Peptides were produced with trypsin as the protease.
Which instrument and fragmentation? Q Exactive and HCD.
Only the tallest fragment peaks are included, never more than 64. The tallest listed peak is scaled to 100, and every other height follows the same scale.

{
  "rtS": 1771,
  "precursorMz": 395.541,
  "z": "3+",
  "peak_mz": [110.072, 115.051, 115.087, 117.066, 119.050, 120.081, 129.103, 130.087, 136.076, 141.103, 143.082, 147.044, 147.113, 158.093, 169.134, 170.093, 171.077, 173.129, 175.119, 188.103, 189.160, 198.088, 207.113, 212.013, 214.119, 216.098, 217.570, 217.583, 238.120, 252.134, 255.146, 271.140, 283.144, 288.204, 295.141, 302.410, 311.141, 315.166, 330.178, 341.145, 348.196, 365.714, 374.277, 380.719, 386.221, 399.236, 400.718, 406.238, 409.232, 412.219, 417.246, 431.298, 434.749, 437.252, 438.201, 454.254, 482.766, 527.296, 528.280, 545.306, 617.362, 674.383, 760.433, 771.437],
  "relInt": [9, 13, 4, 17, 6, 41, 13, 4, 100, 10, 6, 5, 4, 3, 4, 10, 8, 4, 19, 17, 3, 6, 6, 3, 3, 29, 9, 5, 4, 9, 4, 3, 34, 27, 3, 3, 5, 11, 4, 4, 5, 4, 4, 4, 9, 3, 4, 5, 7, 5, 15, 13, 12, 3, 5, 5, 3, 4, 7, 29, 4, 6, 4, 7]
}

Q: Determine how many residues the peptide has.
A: It contains 8 residues.

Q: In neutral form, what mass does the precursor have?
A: 1183.601 Da, i.e. (m/z − 1.00728) × 3.

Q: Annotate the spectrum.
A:
y1 +R	175.119
y2 +L	288.204
y3 +E	417.246
y4 +Q	545.306
b2 +YF	311.141
y1-17	158.093
y3-18	399.236
y4-18	527.296
y4-17	528.280
a2	283.144
int(SK[GG])	330.178
immonium F	120.081
immonium Y	136.076

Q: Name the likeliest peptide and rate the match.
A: YFSK[GG]QELR (99%)

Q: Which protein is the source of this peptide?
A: DNA excision repair protein ERCC-6-like (ERCC6L, Q2NKX8), residues 618 to 625.

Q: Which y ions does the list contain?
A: y1, y2, y3 and y4.